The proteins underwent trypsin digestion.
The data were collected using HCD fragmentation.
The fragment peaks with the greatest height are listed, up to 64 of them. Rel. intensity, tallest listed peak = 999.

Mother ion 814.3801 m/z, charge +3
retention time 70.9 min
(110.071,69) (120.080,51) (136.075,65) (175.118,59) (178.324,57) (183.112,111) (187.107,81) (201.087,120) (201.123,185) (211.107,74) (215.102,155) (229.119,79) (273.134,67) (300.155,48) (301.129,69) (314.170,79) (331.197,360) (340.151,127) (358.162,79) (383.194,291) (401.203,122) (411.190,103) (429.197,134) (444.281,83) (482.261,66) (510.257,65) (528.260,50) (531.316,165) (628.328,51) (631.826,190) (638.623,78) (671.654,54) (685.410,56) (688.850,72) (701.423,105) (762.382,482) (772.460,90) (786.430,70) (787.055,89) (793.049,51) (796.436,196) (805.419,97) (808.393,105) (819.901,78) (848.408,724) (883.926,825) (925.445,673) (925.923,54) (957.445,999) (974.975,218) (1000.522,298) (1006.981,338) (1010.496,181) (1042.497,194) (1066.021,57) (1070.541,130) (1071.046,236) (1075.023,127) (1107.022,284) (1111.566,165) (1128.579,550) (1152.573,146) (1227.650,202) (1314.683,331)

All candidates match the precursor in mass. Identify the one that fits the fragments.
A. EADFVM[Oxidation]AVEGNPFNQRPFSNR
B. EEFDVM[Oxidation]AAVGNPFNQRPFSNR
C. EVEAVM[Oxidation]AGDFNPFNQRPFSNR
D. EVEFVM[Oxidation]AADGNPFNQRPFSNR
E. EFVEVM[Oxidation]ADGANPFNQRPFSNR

It is C, EVEAVM[Oxidation]AGDFNPFNQRPFSNR.

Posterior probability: 0.99
Fragment annotation: 120.080 (imm F) | 175.118 (y1+) | 201.087 (int EA) | 201.123 (a2+) | 211.107 (b2-H2O+) | 229.119 (b2+) | 300.155 (int VEA) | 340.151 (b3-H2O+) | 358.162 (b3+) | 401.203 (a4+) | 411.190 (b4-H2O+) | 429.197 (b4+) | 510.257 (b5-H2O+) | 528.260 (b5+) | 631.826 (y10++) | 688.850 (y11++) | 762.382 (y12++) | 793.049 (precursor-CH4SO+++) | 808.393 (precursor-H2O+++) | 819.901 (y13++) | 848.408 (y14++) | 883.926 (y15++) | 925.445 (y16-CH4SO++) | 957.445 (y16++) | 974.975 (y17-CH4SO++) | 1000.522 (y8-H2O+) | 1006.981 (y17++) | 1010.496 (y18-CH4SO++) | 1042.497 (y18++) | 1075.023 (y19-CH4SO++) | 1107.022 (y19++)